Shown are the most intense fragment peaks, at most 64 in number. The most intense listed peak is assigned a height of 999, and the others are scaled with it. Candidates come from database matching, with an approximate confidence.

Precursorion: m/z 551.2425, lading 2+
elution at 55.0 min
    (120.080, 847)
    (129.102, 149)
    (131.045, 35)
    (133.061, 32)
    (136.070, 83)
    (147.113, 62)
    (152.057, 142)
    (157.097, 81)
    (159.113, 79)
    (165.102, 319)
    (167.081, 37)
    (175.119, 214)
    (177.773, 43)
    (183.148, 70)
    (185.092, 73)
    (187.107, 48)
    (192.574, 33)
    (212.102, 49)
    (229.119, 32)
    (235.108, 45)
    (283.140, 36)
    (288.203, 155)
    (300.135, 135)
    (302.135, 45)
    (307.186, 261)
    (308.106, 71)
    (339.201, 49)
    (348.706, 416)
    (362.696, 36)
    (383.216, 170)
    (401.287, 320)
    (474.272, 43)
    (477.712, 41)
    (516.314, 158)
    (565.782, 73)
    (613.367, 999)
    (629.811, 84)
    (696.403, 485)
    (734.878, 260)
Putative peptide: FC[Carbamidomethyl]T[Phospho]PDLLR
Probability correct: 99%
Lower-ranked matches: nothing close
Elemental formula: C45H73N12O16PS
Calculated mass: 1100.4726 Da
Precursor error: -1.9 ppm
Source protein: Cilia- and flagella-associated protein 418 (CFAP418, Q96NL8)
Location: 16-23
Residues whose order the peaks leave open: none
Peak identities:
immonium F	120.080
y1	175.119
int. DL	229.119
y2	288.203
y5^2	307.186
b2	308.106
y6-H3PO4^2	348.706
y3	401.287
y7^2	477.712
y4	516.314
y5	613.367
y6-H3PO4	696.403

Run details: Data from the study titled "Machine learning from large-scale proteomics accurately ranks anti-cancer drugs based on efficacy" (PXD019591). Species: Homo sapiens. Experimental condition: material: cancer cell line. Peptides were produced with trypsin as the protease. Instrument = Q Exactive Plus.